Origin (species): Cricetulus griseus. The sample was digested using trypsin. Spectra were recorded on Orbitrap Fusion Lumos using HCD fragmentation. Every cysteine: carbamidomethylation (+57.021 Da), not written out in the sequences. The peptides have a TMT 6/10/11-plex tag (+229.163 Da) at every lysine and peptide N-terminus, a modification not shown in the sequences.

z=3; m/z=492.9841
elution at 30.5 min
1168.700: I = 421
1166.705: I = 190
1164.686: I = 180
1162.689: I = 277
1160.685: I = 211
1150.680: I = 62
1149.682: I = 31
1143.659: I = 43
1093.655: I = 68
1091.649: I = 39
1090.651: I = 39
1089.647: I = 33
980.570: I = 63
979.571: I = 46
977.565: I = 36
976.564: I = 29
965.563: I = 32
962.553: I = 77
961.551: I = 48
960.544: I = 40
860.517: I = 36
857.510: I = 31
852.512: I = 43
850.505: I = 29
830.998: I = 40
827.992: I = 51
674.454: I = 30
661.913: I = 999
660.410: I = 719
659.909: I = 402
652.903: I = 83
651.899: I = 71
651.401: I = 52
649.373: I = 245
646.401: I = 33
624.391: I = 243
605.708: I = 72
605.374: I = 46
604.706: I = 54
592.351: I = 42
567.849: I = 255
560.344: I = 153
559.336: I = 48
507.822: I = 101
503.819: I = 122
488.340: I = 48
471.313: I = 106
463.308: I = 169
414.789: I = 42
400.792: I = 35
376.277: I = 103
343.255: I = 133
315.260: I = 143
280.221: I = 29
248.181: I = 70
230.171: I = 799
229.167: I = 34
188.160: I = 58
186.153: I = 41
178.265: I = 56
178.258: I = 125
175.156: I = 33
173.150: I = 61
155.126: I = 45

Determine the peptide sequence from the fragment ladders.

Precursor record: m/z 492.9841 | charge 3+ | neutral mass 1475.930 Da.

y series, reading in from the C-terminus, initial value water plus a proton (19.018):
y1 376.277: +357.259 = K(+229.16)
y2 463.308: +87.031 = S
y3 592.351: +129.043 = E
y4 649.373: +57.022 = G
Final y -> MH+: 827.56 = an unread stretch

b series | from N-terminus | start H+ (1.007):
b1 343.255: +342.248 = L/I with the terminal +229.16
b2 471.313: +128.058 = Q

From b 471.313, y 649.373 and the neutral mass: 357.26 = K(+229.16)

The peptide IQKGESK is the match, with a theoretical mass of 1475.928 Da. The mass differences alone cannot distinguish L from I.

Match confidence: 99%
Marked peaks: cleaved tag (230.17), a1 (315.26), b1 (343.26), y1 (376.28), b3^2+ (414.79), y2 (463.31), b2 (471.31), y5^2+ (503.82), b5^2+ (507.82), y6-17^2+ (559.34), y6^2+ (567.85), y3 (592.35), y4 (649.37)